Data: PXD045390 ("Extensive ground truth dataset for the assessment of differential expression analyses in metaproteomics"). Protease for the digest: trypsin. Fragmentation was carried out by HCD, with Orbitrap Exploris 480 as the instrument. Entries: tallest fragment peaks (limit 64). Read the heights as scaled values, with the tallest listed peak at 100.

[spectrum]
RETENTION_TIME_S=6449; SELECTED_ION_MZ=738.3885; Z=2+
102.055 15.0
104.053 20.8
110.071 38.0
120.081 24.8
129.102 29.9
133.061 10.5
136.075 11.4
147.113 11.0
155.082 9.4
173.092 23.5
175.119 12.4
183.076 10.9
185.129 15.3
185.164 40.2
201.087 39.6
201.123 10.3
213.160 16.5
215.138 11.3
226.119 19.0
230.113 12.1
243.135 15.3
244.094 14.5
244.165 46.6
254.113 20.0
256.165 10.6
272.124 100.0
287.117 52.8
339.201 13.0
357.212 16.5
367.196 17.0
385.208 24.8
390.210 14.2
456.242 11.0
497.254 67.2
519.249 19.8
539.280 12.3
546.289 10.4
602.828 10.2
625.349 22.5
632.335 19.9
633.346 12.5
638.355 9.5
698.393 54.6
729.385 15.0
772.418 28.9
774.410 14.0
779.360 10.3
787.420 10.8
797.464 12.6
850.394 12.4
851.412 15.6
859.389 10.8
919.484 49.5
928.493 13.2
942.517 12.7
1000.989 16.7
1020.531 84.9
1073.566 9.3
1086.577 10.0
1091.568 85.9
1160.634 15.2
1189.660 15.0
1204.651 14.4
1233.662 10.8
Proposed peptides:
- EAALATFFKPIHM | 99%
PTMs: none
Precursor error: -1.2 ppm
Cleavages seen: 9 of 12
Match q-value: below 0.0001
Peak labels: 287.117 is y2, 497.254 is y4, 625.349 is y5, 772.418 is y6, 919.484 is y7, 1020.531 is y8, 1091.568 is y9, 546.289 is y9++, 1204.651 is y10, 602.828 is y10++, 638.355 is y11++, 201.087 is b2, 272.124 is b3, 385.208 is b4, 456.242 is b5, 1189.660 is b11, 1073.566 is y9-H2O, 183.076 is b2-H2O, 254.113 is b3-H2O, 367.196 is b4-H2O, 539.280 is b6-H2O, 102.055 is a1, 173.092 is a2, 357.212 is a4, 729.385 is p-H2O++, 185.129 is AL internal, 256.165 is AAL internal, 104.053 is imm. M, 110.071 is imm. H, 120.081 is imm. F